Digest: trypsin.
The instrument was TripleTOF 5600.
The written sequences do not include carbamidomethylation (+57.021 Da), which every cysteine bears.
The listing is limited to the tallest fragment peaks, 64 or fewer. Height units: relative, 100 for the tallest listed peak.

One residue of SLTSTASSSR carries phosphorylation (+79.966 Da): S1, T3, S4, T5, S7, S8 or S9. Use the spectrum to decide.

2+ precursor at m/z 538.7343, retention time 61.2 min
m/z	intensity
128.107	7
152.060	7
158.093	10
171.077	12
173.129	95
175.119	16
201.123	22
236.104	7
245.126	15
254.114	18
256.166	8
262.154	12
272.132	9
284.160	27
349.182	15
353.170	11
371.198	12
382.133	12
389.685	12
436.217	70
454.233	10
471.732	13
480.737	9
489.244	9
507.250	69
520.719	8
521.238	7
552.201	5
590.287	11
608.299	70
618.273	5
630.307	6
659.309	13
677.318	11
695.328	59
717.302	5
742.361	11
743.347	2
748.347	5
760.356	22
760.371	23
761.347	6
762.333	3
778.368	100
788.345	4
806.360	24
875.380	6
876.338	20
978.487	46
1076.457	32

T3 carries the modification: SLT(ph)STASSSR. What is seen for b3 at 382.133 and y7 at 695.328 fits T3 and does not fit S4. When tested against b2 at 201.123 and y8 at 876.338, the placement at T3 holds and the placement at S1 does not. Looking at b3 at 382.133, y6 at 608.299 and y7 at 695.328, the match is with T3, not with T5.

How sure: high, 99%
Peak assignments: y8-H3PO4 (778.37); a2 (173.13); y4 (436.22); y6 (608.30); y5 (507.25); y7 (695.33); precursor (1076.46); b3-H3PO4 (284.16); b2 (201.12); y8 (876.34); y1 (175.12); y3 (349.18); y2-NH3 (245.13); y8-H3PO4^2+ (389.69); y2 (262.15); b3 (382.13); y7-H2O (677.32); y6-H2O (590.29); y1-NH3 (158.09); y5-H2O (489.24); b7-H3PO4 (630.31); b5-H2O (552.20)